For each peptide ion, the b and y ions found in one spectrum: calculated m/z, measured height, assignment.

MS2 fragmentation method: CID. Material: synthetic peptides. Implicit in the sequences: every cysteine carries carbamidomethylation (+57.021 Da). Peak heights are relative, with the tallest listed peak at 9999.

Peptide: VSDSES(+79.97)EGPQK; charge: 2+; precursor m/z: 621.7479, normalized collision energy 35
187.108/100 [b2]
302.135/100 [b3]
372.224/300 [y3]
389.167/200 [b4]
429.246/900 [y4]
471.184/300 [y8²⁺]
518.209/200 [b5]
528.698/300 [y9²⁺]
558.288/400 [y5]
572.214/9999 [y10²⁺]
725.287/500 [y6]
814.250/100 [b7]
854.329/100 [y7]
941.361/300 [y8]
1056.388/800 [y9]
1096.383/100 [b10]
1143.420/200 [y10]

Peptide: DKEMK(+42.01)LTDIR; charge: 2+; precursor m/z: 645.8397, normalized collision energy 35
244.129/300 [b2]
288.203/8700 [y2]
373.172/600 [b3]
403.230/500 [y3]
504.278/1400 [y4]
588.326/1999 [y9²⁺]
617.362/1999 [y5]
674.318/700 [b5]
787.402/2400 [b6]
888.450/800 [b7]
918.508/2400 [y7]
1003.477/9999 [b8]
1047.550/2800 [y8]
1116.561/400 [b9]

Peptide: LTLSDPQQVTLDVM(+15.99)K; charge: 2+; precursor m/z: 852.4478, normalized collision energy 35
294.148/400 [y2]
328.223/1000 [b3]
393.217/900 [y3]
415.255/500 [b4]
475.255/100 [y8²⁺]
508.244/2500 [y4]
530.282/2099 [b5]
539.284/100 [y9²⁺]
587.810/2600 [y10²⁺]
621.328/1100 [y5]
627.335/200 [b6]
645.324/1000 [y11²⁺]
688.840/1000 [y12²⁺]
722.375/6000 [y6]
745.382/3501 [y13²⁺]
755.393/600 [b7]
795.906/1400 [y14²⁺]
821.444/2600 [y7]
883.452/500 [b8]
949.502/900 [y8]
982.520/2500 [b9]
1077.561/200 [y9]
1083.568/500 [b10]
1174.614/9999 [y10]
1196.652/1200 [b11]
1289.641/1999 [y11]
1311.679/700 [b12]
1376.673/1600 [y12]
1410.747/400 [b13]
1489.757/300 [y13]
1557.783/300 [b14]

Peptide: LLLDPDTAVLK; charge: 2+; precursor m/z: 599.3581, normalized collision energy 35
227.175/4399 [b2]
260.197/400 [y2]
340.259/1899 [b3]
372.219/1100 [y7²⁺]
429.732/200 [y8²⁺]
430.302/600 [y4]
455.286/3601 [b4]
486.274/1200 [y9²⁺]
531.350/500 [y5]
542.816/2300 [y10²⁺]
552.339/200 [b5]
646.377/100 [y6]
667.366/100 [b6]
743.430/6601 [y7]
768.414/300 [b7]
839.451/200 [b8]
858.457/5497 [y8]
938.519/400 [b9]
971.541/9999 [y9]
1051.603/100 [b10]
1084.625/200 [y10]

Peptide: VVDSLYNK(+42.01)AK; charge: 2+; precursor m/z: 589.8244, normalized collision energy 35
199.144/1200 [b2]
218.150/300 [y2]
314.171/800 [b3]
388.255/600 [y3]
401.203/700 [b4]
490.756/700 [y8²⁺]
502.298/2199 [y4]
514.287/3899 [b5]
540.290/500 [y9²⁺]
665.362/9999 [y5]
677.350/1100 [b6]
778.446/1500 [y6]
791.393/200 [b7]
865.478/1700 [y7]
961.499/400 [b8]
980.505/8197 [y8]
1032.536/1100 [b9]
1079.573/200 [y9]

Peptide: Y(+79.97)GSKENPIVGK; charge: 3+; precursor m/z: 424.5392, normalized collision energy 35
147.113/500 [y1]
204.134/1000 [y2]
257.173/7597 [y5²⁺]
258.596/400 [b4²⁺]
301.058/600 [b2]
303.203/9999 [y3]
314.195/1600 [y6²⁺]
323.118/800 [b5²⁺]
378.716/1000 [y7²⁺]
380.139/3701 [b6²⁺]
388.090/900 [b3]
416.287/3300 [y4]
428.665/400 [b7²⁺]
442.764/500 [y8²⁺]
485.208/4299 [b8²⁺]
486.280/1500 [y9²⁺]
513.340/5600 [y5]
514.790/1800 [y10²⁺]
516.185/300 [b4]
534.742/500 [b9²⁺]
563.252/600 [b10²⁺]
627.382/600 [y6]
645.228/900 [b5]
759.271/2700 [b6]

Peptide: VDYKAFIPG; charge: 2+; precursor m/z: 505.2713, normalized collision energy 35
173.092/3000 [y2]
215.103/300 [b2]
286.176/400 [y3]
433.245/200 [y4]
467.755/800 [b8²⁺]
632.377/200 [y6]
724.366/600 [b6]
795.440/700 [y7]
837.451/9999 [b7]

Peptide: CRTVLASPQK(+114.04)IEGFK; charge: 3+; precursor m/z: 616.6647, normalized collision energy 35
294.181/100 [y2]
315.673/100 [b5²⁺]
351.203/1000 [y3]
394.708/200 [b7²⁺]
418.187/200 [b3]
480.245/800 [y4]
482.267/200 [y7²⁺]
507.263/100 [b9²⁺]
517.255/600 [b4]
530.793/9999 [y8²⁺]
574.309/2400 [y9²⁺]
593.329/1100 [y5]
609.828/100 [y10²⁺]
630.339/900 [b5]
666.370/200 [y11²⁺]
684.874/200 [b11²⁺]
701.376/1999 [b6]
715.904/200 [y12²⁺]
749.396/500 [b12²⁺]
766.428/100 [y13²⁺]
777.906/200 [b13²⁺]
788.408/4399 [b7]
835.467/1000 [y6]
851.441/400 [b14²⁺]
963.526/300 [y7]
1013.520/200 [b9]
1060.579/800 [y8]
1147.611/200 [y9]

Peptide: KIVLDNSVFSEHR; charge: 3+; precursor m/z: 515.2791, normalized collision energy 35
156.593/100 [y2²⁺]
171.131/100 [b3²⁺]
175.119/500 [y1]
242.186/300 [b2]
264.630/400 [y4²⁺]
312.178/1100 [y2]
338.164/2199 [y5²⁺]
341.255/300 [b3]
342.208/100 [b6²⁺]
385.724/1200 [b7²⁺]
387.698/600 [y6²⁺]
431.214/400 [y7²⁺]
435.258/300 [b8²⁺]
441.220/1000 [y3]
454.339/500 [b4]
488.236/1600 [y8²⁺]
508.792/800 [b9²⁺]
528.253/3601 [y4]
545.749/700 [y9²⁺]
552.308/300 [b10²⁺]
569.366/800 [b5]
602.291/2400 [y10²⁺]
651.826/5600 [y11²⁺]
675.321/9999 [y5]
683.409/400 [b6]
685.359/800 [b12²⁺]
708.367/9301 [y12²⁺]
770.441/2900 [b7]
774.389/700 [y6]
861.421/200 [y7]
869.509/1899 [b8]
975.464/100 [y8]
1016.578/200 [b9]
1090.491/100 [y9]

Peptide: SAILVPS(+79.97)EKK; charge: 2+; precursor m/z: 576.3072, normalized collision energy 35
272.160/4499 [b3]
275.208/1500 [y2]
334.654/400 [y5²⁺]
384.189/600 [y6²⁺]
385.245/4799 [b4]
404.250/1100 [y3]
440.731/1000 [y7²⁺]
484.313/8100 [b5]
497.273/2700 [y8²⁺]
503.254/500 [b9²⁺]
532.791/1400 [y9²⁺]
571.249/500 [y4]
668.302/9999 [y5]
748.364/100 [b7]
767.370/3798 [y6]
877.407/600 [b8]
880.454/2800 [y7]
993.538/200 [y8]
1005.502/500 [b9]

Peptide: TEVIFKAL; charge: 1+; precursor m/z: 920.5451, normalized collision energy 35
330.166/600 [b3]
331.234/400 [y3]
443.250/1100 [b4]
478.302/1100 [y4]
590.318/1800 [b5]
591.386/500 [y5]
690.455/1300 [y6]
718.413/2099 [b6]
789.451/9999 [b7]

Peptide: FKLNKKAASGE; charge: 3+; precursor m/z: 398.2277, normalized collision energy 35
148.060/2099 [y1]
205.082/600 [y2]
276.171/1300 [b2]
281.645/3000 [y6²⁺]
292.114/300 [y3]
316.200/300 [b5²⁺]
345.693/300 [y7²⁺]
363.151/1400 [y4]
380.247/3899 [b6²⁺]
389.255/3300 [b3]
415.766/500 [b7²⁺]
434.188/400 [y5]
451.285/2099 [b8²⁺]
459.256/5297 [y9²⁺]
494.801/3601 [b9²⁺]
503.298/400 [b4]
523.311/9999 [b10²⁺]
562.283/500 [y6]
631.393/200 [b5]

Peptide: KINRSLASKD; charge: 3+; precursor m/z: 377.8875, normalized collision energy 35
134.045/625 [y1]
300.185/4375 [b5²⁺]
349.172/208 [y3]
356.229/417 [b3]
420.209/625 [y4]
435.761/1042 [b8²⁺]
445.738/2707 [y8²⁺]
499.809/2084 [b9²⁺]
502.280/9999 [y9²⁺]